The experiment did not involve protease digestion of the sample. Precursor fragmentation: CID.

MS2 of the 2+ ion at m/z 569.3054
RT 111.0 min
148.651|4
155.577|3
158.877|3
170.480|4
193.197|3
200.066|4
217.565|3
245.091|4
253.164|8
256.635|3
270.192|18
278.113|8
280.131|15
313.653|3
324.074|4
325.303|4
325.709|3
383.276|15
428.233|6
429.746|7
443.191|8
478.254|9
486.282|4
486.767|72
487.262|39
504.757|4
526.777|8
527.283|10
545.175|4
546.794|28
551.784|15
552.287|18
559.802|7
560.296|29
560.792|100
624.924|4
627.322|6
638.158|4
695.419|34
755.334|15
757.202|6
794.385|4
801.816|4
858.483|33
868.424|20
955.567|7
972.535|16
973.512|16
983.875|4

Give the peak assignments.
m/z 280.13: y2
m/z 443.19: y3
m/z 755.33: y6
m/z 868.42: y7
m/z 270.19: b2
m/z 383.28: b3
m/z 695.42: b6
m/z 858.48: b7
m/z 429.75: b7^2+
m/z 972.54: b8
m/z 486.77: b8^2+
m/z 253.16: b2-17
m/z 478.25: b8-17^2+
m/z 560.30: prec-18^2+
m/z 560.79: prec-17^2+
m/z 278.11: YN internal

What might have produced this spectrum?
IRLPSQYNF (firm)